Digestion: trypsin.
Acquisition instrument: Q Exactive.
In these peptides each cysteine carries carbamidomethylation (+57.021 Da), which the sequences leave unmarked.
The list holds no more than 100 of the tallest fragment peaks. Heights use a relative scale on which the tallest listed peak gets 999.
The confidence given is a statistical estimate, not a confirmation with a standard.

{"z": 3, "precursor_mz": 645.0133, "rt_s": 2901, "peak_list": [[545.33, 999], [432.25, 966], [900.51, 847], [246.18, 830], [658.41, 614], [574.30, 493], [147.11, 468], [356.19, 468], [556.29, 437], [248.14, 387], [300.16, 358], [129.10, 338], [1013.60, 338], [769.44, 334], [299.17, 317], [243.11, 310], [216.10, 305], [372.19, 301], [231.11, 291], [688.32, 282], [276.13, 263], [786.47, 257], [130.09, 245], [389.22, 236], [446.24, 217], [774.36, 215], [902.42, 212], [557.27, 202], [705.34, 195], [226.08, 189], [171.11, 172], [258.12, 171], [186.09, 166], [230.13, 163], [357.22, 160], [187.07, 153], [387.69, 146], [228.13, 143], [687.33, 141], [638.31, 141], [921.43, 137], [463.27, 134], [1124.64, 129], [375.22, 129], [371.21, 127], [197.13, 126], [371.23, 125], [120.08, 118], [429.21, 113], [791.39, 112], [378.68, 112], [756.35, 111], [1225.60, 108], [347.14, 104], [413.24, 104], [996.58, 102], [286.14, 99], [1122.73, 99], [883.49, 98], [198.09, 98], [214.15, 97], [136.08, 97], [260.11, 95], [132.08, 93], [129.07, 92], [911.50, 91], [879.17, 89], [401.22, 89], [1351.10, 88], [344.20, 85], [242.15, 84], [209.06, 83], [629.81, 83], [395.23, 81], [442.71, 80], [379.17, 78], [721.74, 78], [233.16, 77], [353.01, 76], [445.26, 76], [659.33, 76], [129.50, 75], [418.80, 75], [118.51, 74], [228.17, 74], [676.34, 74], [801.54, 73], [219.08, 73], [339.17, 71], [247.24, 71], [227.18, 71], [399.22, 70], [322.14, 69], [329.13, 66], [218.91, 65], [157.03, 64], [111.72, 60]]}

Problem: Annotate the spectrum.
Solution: 120.08 is immonium F; 129.10 is y1-H2O; 130.09 is y1-NH3; 147.11 is y1; 171.11 is int. LG; 186.09 is int. GQ; 187.07 is int. GE; 198.09 is int. SQ-H2O; 214.15 is int. QL-CO; 216.10 is int. SQ; 219.08 is int. MS; 227.18 is int. LL; 228.13 is int. LN; 228.17 is y2-H2O; 242.15 is int. QL; 243.11 is int. NQ; 246.18 is y2; 248.14 is a2; 258.12 is b2-H2O; 260.11 is int. QM; 276.13 is b2; 286.14 is int. GEV; 299.17 is int. LGQ; 300.16 is int. LGE; 329.13 is int. QMS-H2O; 347.14 is int. QMS; 356.19 is int. QLN; 357.22 is y3-H2O; 371.21 is b3-H2O; 372.19 is b3-NH3; 375.22 is y3; 389.22 is b3; 399.22 is int. LGEV; 413.24 is int. LLGE; 429.21 is b4-NH3; 432.25 is y4; 446.24 is b4; 545.33 is y5; 556.29 is b5-H2O; 557.27 is b5-NH3; 574.30 is b5; 658.41 is y6; 687.33 is b6-H2O; 688.32 is b6-NH3; 705.34 is b6; 769.44 is y7-NH3; 774.36 is b7-H2O; 786.47 is y7; 883.49 is y8-NH3; 900.51 is y8; 902.42 is b8-H2O; 996.58 is y9-NH3; 1013.60 is y9; 1124.64 is y10-NH3

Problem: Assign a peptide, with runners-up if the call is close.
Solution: QFLGQMSQLNQLLGEVK [secure, 99%]